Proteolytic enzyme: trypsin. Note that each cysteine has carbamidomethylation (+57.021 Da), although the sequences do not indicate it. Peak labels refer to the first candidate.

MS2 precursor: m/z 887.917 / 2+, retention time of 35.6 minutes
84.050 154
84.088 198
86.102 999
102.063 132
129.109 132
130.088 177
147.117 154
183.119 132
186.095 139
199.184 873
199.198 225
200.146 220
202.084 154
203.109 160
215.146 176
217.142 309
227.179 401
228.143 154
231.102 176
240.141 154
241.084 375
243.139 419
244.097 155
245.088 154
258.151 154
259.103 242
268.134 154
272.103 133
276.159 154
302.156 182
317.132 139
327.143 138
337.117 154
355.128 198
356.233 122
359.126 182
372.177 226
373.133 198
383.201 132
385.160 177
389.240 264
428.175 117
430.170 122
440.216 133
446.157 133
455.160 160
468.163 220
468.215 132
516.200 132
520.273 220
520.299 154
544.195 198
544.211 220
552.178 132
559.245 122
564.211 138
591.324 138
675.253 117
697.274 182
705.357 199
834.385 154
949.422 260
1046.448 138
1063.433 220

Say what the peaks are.
147.12 y1 +K | 276.16 y2 +E | 389.24 y3 +L | 520.27 y4 +M | 591.32 y5 +A | 705.36 y6 +N | 834.39 y7 +E | 949.42 y8 +D | 1063.43 y9 +N | 227.18 b2 +II | 130.09 y1-17 | 258.15 y2-18 | 1046.45 y9-17 | 199.18 a2 | 317.13 NAM internal | 355.13 EEN-18 internal | 372.18 IEE internal | 373.13 EEN internal

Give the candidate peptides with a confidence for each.
IIEENLNDENAMLEK - 0.99

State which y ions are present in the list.
y1, y2, y3, y4, y5, y6, y7, y8 and y9.